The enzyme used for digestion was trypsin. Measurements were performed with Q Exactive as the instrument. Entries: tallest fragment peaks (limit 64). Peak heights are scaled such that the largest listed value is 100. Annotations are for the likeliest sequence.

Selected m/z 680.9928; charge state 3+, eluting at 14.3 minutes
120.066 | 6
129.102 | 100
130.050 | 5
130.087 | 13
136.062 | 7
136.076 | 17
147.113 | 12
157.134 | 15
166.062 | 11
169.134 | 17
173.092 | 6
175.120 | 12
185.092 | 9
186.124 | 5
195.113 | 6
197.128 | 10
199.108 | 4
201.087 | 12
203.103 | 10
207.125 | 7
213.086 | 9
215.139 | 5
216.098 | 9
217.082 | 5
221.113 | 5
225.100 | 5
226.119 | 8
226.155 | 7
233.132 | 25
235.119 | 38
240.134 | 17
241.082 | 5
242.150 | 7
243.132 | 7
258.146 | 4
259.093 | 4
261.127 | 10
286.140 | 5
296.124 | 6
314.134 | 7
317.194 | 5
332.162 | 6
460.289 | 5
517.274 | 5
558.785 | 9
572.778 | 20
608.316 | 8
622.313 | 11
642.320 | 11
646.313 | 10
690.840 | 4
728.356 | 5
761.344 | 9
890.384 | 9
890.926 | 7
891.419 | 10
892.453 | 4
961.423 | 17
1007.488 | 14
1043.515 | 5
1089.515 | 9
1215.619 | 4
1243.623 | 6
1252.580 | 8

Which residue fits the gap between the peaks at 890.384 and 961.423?
Here the gap is 71.039, a match for alanine (A) with its residue mass of 71.037.

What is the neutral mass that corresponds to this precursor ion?
Subtract 1.00728 from the m/z and multiply the result by 3: 2039.957 Da.

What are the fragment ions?
mz,ion
175.120,y1
317.194,y3
517.274,y5
646.313,y6
761.344,y7
890.384,y8
961.423,y9
1089.515,y10
1252.580,y11
690.840,y12(2+)
890.926,y16(2+)
261.127,b2
332.162,b3
197.128,b2-CH4SO
233.132,a2
136.076,imm Y
891.419,y16(2+) M+1

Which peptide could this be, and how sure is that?
1) M[+15.9949]LAEAEKYKAEDEAEAAR: secure, 99%

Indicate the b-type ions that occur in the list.
b2 and b3.

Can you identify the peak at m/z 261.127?
Ion b2 is the peak at m/z 261.127: the first 2 residues (ML), charge 1+.